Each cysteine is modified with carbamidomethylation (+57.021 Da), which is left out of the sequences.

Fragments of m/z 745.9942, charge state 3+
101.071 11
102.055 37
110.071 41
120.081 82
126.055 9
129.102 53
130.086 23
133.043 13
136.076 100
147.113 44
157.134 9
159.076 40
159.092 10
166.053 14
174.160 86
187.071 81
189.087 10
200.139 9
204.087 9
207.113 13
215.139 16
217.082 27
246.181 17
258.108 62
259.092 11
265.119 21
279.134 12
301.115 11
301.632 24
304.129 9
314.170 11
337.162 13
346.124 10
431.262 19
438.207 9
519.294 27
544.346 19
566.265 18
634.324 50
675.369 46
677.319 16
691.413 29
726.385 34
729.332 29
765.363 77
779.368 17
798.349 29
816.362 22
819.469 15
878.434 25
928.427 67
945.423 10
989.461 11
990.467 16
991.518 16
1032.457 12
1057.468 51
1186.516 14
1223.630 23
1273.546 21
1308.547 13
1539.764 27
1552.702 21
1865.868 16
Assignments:
mz,ion
136.076,imm Y
120.081,imm F
765.363,y6
928.427,y7
129.102,y1-H2O
1057.468,y8
634.324,y5
147.113,y1
110.071,imm H
102.055,imm E
798.349,b7-H2O
729.332,b6
519.294,y4
217.082,int. SE
130.086,y1-NH3
816.362,b7
1273.546,y10
566.265,b5
246.181,y2
1186.516,y9
1308.547,b11
337.162,b3
133.043,imm C(cam)
1032.457,b9-H2O
259.092,int. EE
101.071,imm Q
346.124,int. SEE
945.423,b8-H2O
189.087,int. SE-CO
438.207,b4
Peptide call: AQHTQYSFSEEYMDCLVK [99%]
Molecular formula: C97H142N24O33S2
Error: -0.2 ppm
Explained intensity: 54%
Observed mass: 2234.961 Da

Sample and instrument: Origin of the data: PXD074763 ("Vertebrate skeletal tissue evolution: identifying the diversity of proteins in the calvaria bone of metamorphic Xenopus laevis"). Species sampled: Xenopus laevis. Sample details: material: calvaria bone (frontoparietal); time: stage NF60 (metamorphic tadpole). For digestion, trypsin was used. Run on Q Exactive HF-X. The software merged each recognised isotope cluster into one peak at charge 1.